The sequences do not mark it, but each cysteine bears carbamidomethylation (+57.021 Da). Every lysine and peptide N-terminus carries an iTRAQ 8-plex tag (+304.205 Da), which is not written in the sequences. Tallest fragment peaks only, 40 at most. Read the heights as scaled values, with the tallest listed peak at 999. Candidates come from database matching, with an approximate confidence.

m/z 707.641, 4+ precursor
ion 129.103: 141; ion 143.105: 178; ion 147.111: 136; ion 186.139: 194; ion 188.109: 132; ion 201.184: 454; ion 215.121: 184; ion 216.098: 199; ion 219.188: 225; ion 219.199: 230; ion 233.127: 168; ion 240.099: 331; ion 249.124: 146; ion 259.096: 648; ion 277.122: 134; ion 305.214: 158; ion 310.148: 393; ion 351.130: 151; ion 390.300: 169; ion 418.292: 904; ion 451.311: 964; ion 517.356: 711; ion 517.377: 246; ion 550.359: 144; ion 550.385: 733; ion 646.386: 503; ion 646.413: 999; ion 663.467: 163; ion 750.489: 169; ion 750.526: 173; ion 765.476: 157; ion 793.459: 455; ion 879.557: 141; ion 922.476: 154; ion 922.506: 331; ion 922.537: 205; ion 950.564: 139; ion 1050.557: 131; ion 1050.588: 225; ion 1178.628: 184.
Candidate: LVEFEQQLSGVSQQAESLVK (prob. 99%)
Share of listed intensity explained: 54%
Cleavages seen: 13 of 19
Order not fixed by the main ion series: L8-Q14
Peak annotations: 216.098 internal SQ, 390.300 a1, 418.292 b1, 451.311 y1, 517.356 b2, 550.385 y2, 646.413 b3, 663.467 y3, 750.489 y4, 765.476 a4, 793.459 b4, 879.557 y5, 922.506 b5, 950.564 y6, 1050.588 b6, 1178.628 b7

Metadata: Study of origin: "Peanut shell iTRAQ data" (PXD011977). Species of origin: Arachis hypogaea. Experimental condition: run type: fraction series; material: shell; extract: high-pH reversed-phase peptide fraction; itraq channels: mixed treatment conditions. Digestion of the proteins employed trypsin. Which instrument? TripleTOF 5600.